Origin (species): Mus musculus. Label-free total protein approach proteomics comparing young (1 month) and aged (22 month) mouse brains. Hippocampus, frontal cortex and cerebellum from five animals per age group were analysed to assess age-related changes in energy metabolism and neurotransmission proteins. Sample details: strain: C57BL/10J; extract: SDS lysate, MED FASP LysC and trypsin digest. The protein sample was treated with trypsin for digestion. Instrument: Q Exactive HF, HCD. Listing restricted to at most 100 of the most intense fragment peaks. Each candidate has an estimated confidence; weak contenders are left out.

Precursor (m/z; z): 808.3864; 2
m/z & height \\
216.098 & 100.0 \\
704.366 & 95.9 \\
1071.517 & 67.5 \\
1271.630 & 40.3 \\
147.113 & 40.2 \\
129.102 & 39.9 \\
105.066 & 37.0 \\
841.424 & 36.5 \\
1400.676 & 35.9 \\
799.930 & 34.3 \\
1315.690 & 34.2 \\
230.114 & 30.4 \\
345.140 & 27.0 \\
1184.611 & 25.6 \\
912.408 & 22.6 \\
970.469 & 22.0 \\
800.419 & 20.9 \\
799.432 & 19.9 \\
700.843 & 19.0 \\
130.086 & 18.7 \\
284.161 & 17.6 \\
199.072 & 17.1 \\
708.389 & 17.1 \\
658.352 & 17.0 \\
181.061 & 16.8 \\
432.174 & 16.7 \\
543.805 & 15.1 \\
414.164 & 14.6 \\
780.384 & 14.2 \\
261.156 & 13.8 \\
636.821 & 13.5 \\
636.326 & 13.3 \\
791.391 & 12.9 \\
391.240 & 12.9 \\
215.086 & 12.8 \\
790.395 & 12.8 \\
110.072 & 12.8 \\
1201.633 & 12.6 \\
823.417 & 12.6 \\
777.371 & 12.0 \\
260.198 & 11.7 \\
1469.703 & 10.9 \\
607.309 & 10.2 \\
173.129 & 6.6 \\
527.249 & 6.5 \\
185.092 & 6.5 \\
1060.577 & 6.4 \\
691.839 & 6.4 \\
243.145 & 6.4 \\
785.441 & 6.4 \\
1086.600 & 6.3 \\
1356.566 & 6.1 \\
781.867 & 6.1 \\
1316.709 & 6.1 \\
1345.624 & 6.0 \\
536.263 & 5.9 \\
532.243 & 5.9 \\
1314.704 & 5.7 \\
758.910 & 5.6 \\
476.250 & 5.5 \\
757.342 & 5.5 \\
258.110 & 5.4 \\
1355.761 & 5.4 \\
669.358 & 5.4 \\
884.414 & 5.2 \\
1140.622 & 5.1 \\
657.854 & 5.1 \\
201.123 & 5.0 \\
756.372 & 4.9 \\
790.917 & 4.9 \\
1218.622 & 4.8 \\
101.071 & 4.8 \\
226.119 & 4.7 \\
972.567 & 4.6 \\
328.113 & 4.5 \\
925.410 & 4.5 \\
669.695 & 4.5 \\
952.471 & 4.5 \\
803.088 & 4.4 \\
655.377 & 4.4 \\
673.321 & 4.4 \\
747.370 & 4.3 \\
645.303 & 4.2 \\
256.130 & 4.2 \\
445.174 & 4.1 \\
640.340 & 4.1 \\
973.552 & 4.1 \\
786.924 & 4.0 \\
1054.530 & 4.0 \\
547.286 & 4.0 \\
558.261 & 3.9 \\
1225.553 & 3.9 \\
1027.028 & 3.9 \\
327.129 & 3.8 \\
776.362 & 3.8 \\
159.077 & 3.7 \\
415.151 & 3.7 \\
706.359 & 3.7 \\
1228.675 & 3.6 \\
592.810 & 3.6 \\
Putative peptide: SQESLTEHPSEMLK
Match probability: 0.99
Theoretical neutral mass: 1614.7559 Da
Precursor error: +1.4 ppm
Explained intensity: 61%
Bonds covered: 11 of 13
From protein: Neurobeachin (Nbea, Q9EPN1)
Protein positions: 1704-1717
Peak assignments: b2 216.098; y6 704.366; y9 1071.517; y11 1271.630; y1 147.113; y1-H2O 129.102; y7 841.424; y12 1400.676; internal-QE-CO 230.114; b3 345.140; y10 1184.611; b8 912.408; y8 970.469; y12++ 700.843; y1-NH3 130.086; b2-NH3 199.072; b4 432.174; b4-H2O 414.164; y11++ 636.326; y3 391.240; H immonium 110.072; y7-H2O 823.417; y2 260.198; y5 607.309; internal-SL-CO 173.129; b5-H2O 527.249; internal-PS 185.092; y12-H2O++ 691.839; b12 1356.566; y9++ 536.263; b7-H2O 757.342; internal-QE 258.110; a8 884.414; internal-SL 201.123; Q immonium 101.071; b3-NH3 328.113; y8-H2O 952.471; internal-PSEM 445.174; internal-PSEML 558.261; b11 1225.553; b3-H2O 327.129; b4-NH3 415.151; y10++ 592.810